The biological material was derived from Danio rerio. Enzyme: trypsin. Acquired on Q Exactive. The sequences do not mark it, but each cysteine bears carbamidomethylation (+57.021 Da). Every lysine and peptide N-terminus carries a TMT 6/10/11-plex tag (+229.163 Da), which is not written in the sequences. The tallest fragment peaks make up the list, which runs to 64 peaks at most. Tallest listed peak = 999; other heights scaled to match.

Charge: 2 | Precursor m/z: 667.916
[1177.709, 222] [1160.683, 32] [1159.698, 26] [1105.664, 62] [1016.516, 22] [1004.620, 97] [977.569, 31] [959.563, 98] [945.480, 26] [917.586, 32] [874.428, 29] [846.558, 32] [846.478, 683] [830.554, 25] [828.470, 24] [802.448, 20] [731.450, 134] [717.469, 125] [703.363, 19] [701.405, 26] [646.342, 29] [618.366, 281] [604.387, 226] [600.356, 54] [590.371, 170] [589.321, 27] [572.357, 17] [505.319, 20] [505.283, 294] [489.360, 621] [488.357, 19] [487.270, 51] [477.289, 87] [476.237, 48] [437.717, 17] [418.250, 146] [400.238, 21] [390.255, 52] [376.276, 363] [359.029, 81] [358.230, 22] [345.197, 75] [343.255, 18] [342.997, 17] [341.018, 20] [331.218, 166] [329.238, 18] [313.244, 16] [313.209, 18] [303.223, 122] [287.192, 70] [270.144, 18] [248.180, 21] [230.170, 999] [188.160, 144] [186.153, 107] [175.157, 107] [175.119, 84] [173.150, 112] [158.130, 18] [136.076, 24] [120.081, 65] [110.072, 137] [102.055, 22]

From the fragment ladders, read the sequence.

Precursor neutral mass is 1333.817 Da (m/z 667.916, charge state 2+).

For the y series, read from the C-terminus and start from water plus a proton (19.018):
y1 376.276: +357.258 = K(+229.16)
y2 489.360: +113.084 = L/I
y3 604.387: +115.027 = D
y4 717.469: +113.082 = L/I
y5 830.554: +113.085 = L/I
y6 917.586: +87.032 = S
y7 1004.620: +87.034 = S
What remains between the final y ion and the whole peptide (MH+)? 330.20 = T with the terminal +229.16

b ladder (N-terminus first), start = proton (1.007):
b1 331.218: +330.211 = T with the terminal +229.16
b2 418.250: +87.032 = S
b3 505.283: +87.033 = S
b4 618.366: +113.083 = L/I
b5 731.450: +113.084 = L/I
b6 846.478: +115.028 = D
b7 959.563: +113.085 = L/I
MH+ - H2O - last b ion: 357.25 = K(+229.16)

The peptide TSSLLDLK is the match, with a theoretical mass of 1333.822 Da. These steps cannot tell L from I.

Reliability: almost certain, 99%
Matched peaks: y1 (376.28), y2 (489.36), y3 (604.39), y4 (717.47), y5 (830.55), y6 (917.59), y7 (1004.62), b1 (331.22), b2 (418.25), b3 (505.28), b4 (618.37), b5 (731.45), b6 (846.48), b7 (959.56), b2-H2O (400.24), b3-H2O (487.27), b4-H2O (600.36), b6-H2O (828.47), a1 (303.22), a2 (390.26), a3 (477.29), a4 (590.37), cleaved tag (230.17)